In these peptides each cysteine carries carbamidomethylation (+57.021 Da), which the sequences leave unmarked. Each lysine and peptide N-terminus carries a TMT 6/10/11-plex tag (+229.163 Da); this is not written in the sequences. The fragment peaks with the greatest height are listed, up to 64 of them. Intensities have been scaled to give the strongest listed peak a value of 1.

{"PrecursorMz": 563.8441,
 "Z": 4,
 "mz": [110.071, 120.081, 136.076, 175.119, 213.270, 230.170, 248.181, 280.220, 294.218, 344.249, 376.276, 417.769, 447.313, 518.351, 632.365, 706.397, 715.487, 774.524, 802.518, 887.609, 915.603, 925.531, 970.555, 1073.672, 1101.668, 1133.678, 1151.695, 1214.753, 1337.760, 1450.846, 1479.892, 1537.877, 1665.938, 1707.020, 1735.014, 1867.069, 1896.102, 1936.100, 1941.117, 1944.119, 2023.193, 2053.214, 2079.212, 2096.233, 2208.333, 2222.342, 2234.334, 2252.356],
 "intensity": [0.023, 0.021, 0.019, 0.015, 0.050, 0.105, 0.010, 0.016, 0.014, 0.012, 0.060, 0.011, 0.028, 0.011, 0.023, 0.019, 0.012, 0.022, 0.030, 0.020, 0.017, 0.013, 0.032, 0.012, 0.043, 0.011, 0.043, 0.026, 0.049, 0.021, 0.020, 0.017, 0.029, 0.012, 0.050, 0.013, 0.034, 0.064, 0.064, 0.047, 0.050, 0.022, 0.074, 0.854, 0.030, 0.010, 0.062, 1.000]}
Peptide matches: not identified
Neutral mass: 2251.347 Da

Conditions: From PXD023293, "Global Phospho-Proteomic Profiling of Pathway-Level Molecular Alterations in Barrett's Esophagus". Sample source (organism): Homo sapiens. The sample: material: esophageal biopsy; multiplexed: Barrett's esophagus, paired adjacent normal and non-Barrett's control biopsies. The proteins underwent trypsin digestion. The instrument was Q Exactive HF-X. Processing: isotope clusters collapsed and converted to charge 1; other peaks left as measured.